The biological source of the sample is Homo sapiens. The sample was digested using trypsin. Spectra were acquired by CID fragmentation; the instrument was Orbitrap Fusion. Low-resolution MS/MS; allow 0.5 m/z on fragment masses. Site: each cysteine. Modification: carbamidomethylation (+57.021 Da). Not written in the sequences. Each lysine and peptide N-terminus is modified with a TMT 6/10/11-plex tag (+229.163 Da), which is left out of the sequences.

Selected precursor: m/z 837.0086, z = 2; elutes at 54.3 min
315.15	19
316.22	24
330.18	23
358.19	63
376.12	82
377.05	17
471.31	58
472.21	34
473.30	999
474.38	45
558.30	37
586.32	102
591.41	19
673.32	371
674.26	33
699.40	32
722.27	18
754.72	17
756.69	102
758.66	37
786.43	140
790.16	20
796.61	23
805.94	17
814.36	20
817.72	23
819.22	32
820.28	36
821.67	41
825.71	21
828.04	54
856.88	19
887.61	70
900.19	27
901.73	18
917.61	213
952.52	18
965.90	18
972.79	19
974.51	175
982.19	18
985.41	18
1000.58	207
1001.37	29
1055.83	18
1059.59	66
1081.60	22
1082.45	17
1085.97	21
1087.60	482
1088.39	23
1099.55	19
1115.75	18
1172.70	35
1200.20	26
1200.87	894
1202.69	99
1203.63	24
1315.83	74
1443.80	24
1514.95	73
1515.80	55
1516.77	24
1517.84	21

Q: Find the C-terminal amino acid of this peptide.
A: Lysine [K].

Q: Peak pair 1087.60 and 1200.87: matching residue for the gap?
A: gap=113.27; residue=leucine or isoleucine (L/I); residue mass=113.08

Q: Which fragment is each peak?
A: 330.18 a1 | 358.19 b1 | 376.12 y1 | 377.05 y1 M+1 | 471.31 b2 | 473.30 y2 | 474.38 y2 M+1 | 558.30 b3 | 586.32 y3 | 673.32 b4 | 674.26 b4 M+1 | 699.40 y4 | 756.69 y5 | 786.43 b5 | 828.04 prec-H2O²⁺ | 887.61 y6 | 917.61 b6 | 974.51 b7 | 1000.58 y7 | 1059.59 a8 | 1087.60 b8 | 1172.70 a9 | 1200.87 b9 | 1202.69 y9 | 1203.63 y9 M+1 | 1315.83 y10

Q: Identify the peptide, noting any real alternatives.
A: QISDLMGLIPK
Confidence: 99%

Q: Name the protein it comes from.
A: E3 ubiquitin-protein ligase UBR5 (UBR5, O95071), residues 1794 to 1804.

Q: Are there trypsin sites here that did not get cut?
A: None present.